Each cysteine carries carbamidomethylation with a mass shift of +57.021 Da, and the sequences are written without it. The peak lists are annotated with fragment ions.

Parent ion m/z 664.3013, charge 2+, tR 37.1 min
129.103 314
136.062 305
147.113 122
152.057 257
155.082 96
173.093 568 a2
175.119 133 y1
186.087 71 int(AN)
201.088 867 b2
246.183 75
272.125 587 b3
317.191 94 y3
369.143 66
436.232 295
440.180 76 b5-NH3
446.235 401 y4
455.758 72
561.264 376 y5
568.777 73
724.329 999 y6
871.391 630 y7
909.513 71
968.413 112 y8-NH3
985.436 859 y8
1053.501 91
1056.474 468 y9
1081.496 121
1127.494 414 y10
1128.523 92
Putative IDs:
  AEAANFYDEAAR, probability 99%
PTMs: none | Elemental formula: C57H82N16O21 | Calculated mass: 1326.5840 Da | Error: +3.0 ppm | Intensity explained: 76% | Backbone bonds with an ion: 9 of 11 | Protein: Transcriptional regulator, TetR family (BruAb1_0306, Q57F77) | Organism: Brucella abortus | Precursor neutral mass: 1326.588 Da

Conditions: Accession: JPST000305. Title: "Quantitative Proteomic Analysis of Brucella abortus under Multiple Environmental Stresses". organism=Brucella abortus. The proteins underwent trypsin digestion. Data acquired on Q Exactive.